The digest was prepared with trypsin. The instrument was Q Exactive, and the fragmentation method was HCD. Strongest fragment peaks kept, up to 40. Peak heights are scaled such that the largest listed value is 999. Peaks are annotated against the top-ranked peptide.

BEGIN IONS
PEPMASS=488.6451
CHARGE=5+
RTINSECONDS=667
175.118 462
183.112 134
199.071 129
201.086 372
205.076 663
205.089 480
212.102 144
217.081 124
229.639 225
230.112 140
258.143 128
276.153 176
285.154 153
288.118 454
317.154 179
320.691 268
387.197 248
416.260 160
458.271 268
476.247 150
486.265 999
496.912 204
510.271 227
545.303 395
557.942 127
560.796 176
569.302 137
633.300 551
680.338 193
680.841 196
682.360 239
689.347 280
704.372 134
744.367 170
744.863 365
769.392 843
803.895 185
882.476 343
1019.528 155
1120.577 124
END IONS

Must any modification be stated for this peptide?
Yes, the peptide has oxidation on M5.

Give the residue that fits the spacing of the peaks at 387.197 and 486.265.
The residue matching the gap of 99.068 is valine (V), residue mass 99.068.

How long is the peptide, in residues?
Peptide length = 20 residues.

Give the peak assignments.
y1 175.12
y3 416.26
y4 545.30
y5 682.36
y6 769.39
y7 882.48
y8 1019.53
y8^2 510.27
y9 1120.58
y9^2 560.80
y11^2 689.35
y13^2 803.90
b3 387.20
b4 486.27
b5 633.30
b5^2 317.15
y11-H2O^2 680.34
y12-H2O^2 744.37
y12-NH3^2 744.86
b5-CH4SO 569.30
a4 458.27
internal TQ-H2O 212.10
internal TQ 230.11
y11-H2O^2+i 680.84

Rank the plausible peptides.
TREVM(+15.99)VTTQEQTHISHEQIR (prob. 0.99)

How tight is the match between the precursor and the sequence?
By calculation the m/z is 488.6467, which means an error of -3.3 ppm.